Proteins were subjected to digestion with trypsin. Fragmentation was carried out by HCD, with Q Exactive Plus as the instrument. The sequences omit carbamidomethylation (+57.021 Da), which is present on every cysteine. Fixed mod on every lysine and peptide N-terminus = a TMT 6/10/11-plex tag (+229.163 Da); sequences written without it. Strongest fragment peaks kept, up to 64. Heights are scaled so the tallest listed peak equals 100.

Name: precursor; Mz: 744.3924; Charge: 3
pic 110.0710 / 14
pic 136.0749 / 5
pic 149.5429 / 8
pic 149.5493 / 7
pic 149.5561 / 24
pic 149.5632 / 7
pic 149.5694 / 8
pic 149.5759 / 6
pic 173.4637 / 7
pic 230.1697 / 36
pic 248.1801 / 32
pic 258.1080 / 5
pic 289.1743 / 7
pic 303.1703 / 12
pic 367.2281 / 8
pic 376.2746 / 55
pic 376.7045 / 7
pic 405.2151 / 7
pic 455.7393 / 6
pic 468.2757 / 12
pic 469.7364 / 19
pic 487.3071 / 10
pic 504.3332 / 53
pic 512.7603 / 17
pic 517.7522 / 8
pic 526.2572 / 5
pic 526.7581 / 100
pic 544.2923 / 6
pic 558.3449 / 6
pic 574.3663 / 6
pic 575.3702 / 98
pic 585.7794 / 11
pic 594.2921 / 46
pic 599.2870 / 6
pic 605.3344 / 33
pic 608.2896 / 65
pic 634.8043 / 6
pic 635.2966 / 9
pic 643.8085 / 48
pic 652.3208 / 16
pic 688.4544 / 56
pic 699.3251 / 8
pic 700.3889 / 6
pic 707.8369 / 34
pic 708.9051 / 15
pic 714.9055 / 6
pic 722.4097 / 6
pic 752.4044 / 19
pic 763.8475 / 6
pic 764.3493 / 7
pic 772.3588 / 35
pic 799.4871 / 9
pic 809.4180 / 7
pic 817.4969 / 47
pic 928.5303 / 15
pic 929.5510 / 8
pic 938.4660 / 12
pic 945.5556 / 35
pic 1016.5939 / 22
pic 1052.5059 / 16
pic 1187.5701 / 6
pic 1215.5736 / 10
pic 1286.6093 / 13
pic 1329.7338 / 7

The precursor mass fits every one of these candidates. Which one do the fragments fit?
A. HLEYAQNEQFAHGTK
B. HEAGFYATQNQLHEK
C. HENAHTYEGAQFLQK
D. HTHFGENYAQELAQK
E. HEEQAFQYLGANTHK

HTHFGENYAQELAQK, choice D.

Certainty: confident, 99%
Annotated peaks:
mz,ion
110.0710,H immonium
136.0749,Y immonium
230.1697,cleaved tag
258.1080,QE internal
303.1703,b3²⁺
367.2281,b1
376.2746,y1
376.7045,b4²⁺
405.2151,b5²⁺
468.2757,b2
469.7364,b6²⁺
487.3071,y2-NH3
504.3332,y2
517.7522,b7-H2O²⁺
526.7581,b7²⁺
558.3449,y3-NH3
575.3702,y3
599.2870,b8-H2O²⁺
605.3344,b3
608.2896,b8²⁺
634.8043,b9-H2O²⁺
635.2966,b9-NH3²⁺
643.8085,b9²⁺
688.4544,y4
699.3251,b10-NH3²⁺
707.8369,b10²⁺
752.4044,b4
763.8475,b11-NH3²⁺
764.3493,b11-NH3²⁺ iso1
772.3588,b11²⁺
799.4871,y5-H2O
809.4180,b5
817.4969,y5
928.5303,y6-NH3
938.4660,b6
945.5556,y6
1016.5939,y7
1052.5059,b7
1187.5701,a8
1215.5736,b8
1286.6093,b9